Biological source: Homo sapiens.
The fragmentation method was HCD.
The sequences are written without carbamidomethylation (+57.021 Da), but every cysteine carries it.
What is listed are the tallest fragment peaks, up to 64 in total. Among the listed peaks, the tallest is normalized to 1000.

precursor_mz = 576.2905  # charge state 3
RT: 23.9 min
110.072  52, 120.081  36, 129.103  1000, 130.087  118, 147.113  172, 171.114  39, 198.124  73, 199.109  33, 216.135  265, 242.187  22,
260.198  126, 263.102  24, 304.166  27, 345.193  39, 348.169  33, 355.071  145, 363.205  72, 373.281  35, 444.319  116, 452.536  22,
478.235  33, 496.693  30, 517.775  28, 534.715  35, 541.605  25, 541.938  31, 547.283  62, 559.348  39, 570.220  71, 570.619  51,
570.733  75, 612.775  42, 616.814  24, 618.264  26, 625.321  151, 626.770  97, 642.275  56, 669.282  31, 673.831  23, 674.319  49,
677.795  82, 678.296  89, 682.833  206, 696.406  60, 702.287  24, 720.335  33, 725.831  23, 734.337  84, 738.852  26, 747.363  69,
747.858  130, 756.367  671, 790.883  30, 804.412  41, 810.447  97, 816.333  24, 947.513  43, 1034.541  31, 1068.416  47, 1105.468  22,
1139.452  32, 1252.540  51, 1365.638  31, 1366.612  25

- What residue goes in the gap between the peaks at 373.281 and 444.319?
  Gap of 71.038 observed, consistent with residue mass 71.037 for alanine (A).

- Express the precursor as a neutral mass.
  Evaluating 3 × (m/z − 1.00728) gives 1725.850 Da.

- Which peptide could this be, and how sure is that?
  {"SKFDTNSHNHDALLK": 0.99}

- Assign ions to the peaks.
  - 147.113: y1
- 260.198: y2
- 373.281: y3
- 444.319: y4
- 559.348: y5
- 696.406: y6
- 810.447: y7
- 947.513: y8
- 1034.541: y9
- 517.775: y9++
- 625.321: y11++
- 682.833: y12++
- 756.367: y13++
- 547.283: y14+++
- 216.135: b2
- 363.205: b3
- 478.235: b4
- 642.275: b11++
- 677.795: b12++
- 734.337: b13++
- 790.883: b14++
- 129.103: y1-H2O
- 130.087: y1-NH3
- 242.187: y2-H2O
- 673.831: y12-H2O++
- 674.319: y12-NH3++
- 747.363: y13-H2O++
- 747.858: y13-NH3++
- 198.124: b2-H2O
- 199.109: b2-NH3
- 345.193: b3-H2O
- 669.282: b12-NH3++
- 725.831: b13-NH3++
- 570.619: p-NH3+++
- 263.102: internal FD
- 110.072: H immonium
- 120.081: F immonium
- 678.296: b12++ M+1